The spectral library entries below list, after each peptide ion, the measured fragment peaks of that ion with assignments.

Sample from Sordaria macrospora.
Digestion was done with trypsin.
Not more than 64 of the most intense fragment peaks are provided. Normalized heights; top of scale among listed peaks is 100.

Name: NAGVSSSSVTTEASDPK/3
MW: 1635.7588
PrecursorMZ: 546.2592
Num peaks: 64
113.069 3
120.081 6
129.102 33 y1-H2O
130.086 7 y1-NH3
136.075 6
141.066 9
147.113 10 y1
157.097 3 internal GV
157.134 5
173.128 19 internal VT-CO
175.071 2 internal SS
175.121 3
185.092 3 internal TT-H2O
186.087 33 b2
189.087 3
198.532 4
201.124 3 internal VT
203.102 8 internal TT
226.082 3 b3-NH3
226.155 12 y2-H2O
231.097 8 internal TE
243.109 21 b3
244.165 100 y2
247.108 3
256.129 3
314.134 3
314.180 4 a4
315.177 27
342.176 13 b4
359.197 7 y3
412.182 3 b5-NH3
429.209 4 b5
446.223 4 y4
485.283 2
498.229 3 b6-H2O
504.192 4
506.272 6
517.262 23 y5
549.264 3
569.219 3
587.229 3
605.237 4
619.250 3
635.308 3
646.303 17 y6
647.246 3
654.278 14
672.295 3 b8-H2O
690.303 3 b8
698.337 4
706.352 12
710.352 3
747.354 26 y7
748.344 2
749.404 4
812.370 4
842.371 3
848.400 45 y8
850.451 3
884.383 3
947.457 3 y9
973.511 4
1114.467 2
1121.535 2 y11
How sure: 0.99

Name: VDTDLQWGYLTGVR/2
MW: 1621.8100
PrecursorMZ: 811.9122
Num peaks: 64
120.081 1
169.097 3
175.119 8 y1
185.165 2
187.108 4 a2
199.071 1 internal DT-H2O
201.124 3 internal DL-CO
213.160 1
215.102 12 b2
217.082 6 internal DT
229.118 3 internal DL
242.150 5 internal LQ
283.165 3
298.141 2 b3-H2O
312.156 1 internal TDL-H2O
314.098 5 internal DTD-H2O
316.151 3 b3
328.187 3
330.166 4 internal TDL
331.208 9 y3
332.109 12 internal DTD
347.191 1
357.177 3 internal DLQ
384.213 1
413.166 6 b4-H2O
417.199 4
427.183 2
431.178 12 b4
432.256 11 y4
440.215 1
445.193 8 internal DTDL
458.223 3 internal TDLQ
498.256 3
499.240 2
516.266 6 a5
524.199 1
526.253 3 b5-H2O
531.279 2 y9-H2O++
544.262 7 b5
545.341 12 y5
555.244 2
559.238 1
573.245 3
644.312 2
654.307 2 b6-H2O
672.320 4 b6
708.401 10 y6
759.335 2
765.426 71 y7
832.430 2
833.431 3
858.401 2 b7
933.496 1 y8-H2O
934.470 2 y8-NH3
951.504 100 y8
1061.548 4 y9-H2O
1062.534 13 y9-NH3
1079.563 56 y9
1192.648 16 y10
1290.630 2
1307.675 9 y11
1408.725 5 y12
1523.756 2 y13
1604.797 2
How sure: 0.99